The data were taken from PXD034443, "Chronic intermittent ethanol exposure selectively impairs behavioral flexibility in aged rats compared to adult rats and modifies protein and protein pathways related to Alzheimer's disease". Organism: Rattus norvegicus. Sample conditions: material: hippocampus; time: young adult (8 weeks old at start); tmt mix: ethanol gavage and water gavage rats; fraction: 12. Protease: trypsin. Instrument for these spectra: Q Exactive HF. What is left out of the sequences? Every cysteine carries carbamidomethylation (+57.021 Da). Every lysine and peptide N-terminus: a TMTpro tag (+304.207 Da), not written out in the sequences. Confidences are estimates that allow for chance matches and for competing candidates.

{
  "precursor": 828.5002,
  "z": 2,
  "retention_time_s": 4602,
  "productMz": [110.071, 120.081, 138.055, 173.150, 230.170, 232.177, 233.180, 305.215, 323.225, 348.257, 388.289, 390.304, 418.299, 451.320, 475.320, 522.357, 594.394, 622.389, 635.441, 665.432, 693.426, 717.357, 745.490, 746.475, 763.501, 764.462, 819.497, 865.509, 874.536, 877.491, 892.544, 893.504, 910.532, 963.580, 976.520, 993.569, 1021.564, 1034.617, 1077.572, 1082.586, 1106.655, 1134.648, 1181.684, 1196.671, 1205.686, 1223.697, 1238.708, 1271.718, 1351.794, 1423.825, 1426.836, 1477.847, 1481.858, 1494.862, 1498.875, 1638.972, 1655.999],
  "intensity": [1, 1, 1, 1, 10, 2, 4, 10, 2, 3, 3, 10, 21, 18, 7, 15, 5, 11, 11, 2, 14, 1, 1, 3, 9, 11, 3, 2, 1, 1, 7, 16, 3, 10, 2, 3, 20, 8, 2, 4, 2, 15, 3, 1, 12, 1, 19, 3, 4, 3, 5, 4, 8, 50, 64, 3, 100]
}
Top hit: IGFAAEQLAK
Match probability: 0.99
Modified residues: only the fixed ones
Theoretical neutral mass: 1654.9903 Da
Precursor error: -2.7 ppm
Matched intensity: 67%
Bonds covered: 9 of 9
Protein: Tumor suppressor candidate 3 (Tusc3, A0A0G2KAE2)
Position in protein: 171-180
Species: Rattus norvegicus
Measured neutral mass: 1654.986 Da
Assigned peaks: 451.320 = y1, 522.357 = y2, 635.441 = y3, 763.501 = y4, 892.544 = y5, 963.580 = y6, 1034.617 = y7, 1181.684 = y8, 1238.708 = y9, 418.299 = b1, 475.320 = b2, 622.389 = b3, 693.426 = b4, 764.462 = b5, 893.504 = b6, 1021.564 = b7, 1134.648 = b8, 1205.686 = b9, 745.490 = y4-H2O, 746.475 = y4-NH3, 874.536 = y5-H2O, 390.304 = a1, 594.394 = a3, 665.432 = a4, 865.509 = a6, 993.569 = a7, 1106.655 = a8, 819.497 = prec-H2O 2+, 1655.999 = prec, 120.081 = Imm-F, 305.215 = whole tag